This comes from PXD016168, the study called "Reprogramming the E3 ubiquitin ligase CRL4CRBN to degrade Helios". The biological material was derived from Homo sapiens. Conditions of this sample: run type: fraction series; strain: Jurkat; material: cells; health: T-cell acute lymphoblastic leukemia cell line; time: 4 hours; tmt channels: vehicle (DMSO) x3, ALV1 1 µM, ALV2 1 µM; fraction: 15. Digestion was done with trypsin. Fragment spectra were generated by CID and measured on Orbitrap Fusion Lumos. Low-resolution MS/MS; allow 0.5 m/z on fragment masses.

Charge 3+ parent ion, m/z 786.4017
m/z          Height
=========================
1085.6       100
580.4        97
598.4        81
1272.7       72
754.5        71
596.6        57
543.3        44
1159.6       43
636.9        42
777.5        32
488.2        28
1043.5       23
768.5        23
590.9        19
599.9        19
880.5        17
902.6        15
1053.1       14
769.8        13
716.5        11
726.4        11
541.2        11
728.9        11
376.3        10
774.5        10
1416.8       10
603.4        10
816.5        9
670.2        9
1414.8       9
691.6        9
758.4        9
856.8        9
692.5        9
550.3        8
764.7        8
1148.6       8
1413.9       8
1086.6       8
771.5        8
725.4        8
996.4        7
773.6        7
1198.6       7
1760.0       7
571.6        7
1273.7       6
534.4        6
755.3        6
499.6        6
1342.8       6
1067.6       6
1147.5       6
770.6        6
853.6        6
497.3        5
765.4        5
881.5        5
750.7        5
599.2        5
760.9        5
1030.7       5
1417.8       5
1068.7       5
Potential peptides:
  (tmt)-TGSQLGEQELPDFQPQTPR	secure, 99%
Chemical formula: C99[13C]4H162N27[15N]O35
Theoretical neutral mass: 2356.1862 Da
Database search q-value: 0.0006
Source protein: Zinc finger protein 174 (ZNF174, Q15697)
Position in protein: 149-167
Measured neutral mass: 2356.183 Da
What each peak is:
y9 1085.6
b9^2 580.4
y5 598.4
b10 1272.7
y9^2 543.3
b9 1159.6
b10^2 636.9
b17^2 1043.5
y10-H2O^2 590.9
y10^2 599.9
b14^2 880.5
b7 902.6
b5 716.5
y6 726.4
b4 603.4
b13^2 816.5
y9 M+1 1086.6
b6 773.6
y10 1198.6
b14 1760.0
b9-H2O^2 571.6
b10 M+1 1273.7
y9-H2O^2 534.4
y9-H2O 1067.6
y5 M+1 599.2
b8 1030.7
y9-H2O M+1 1068.7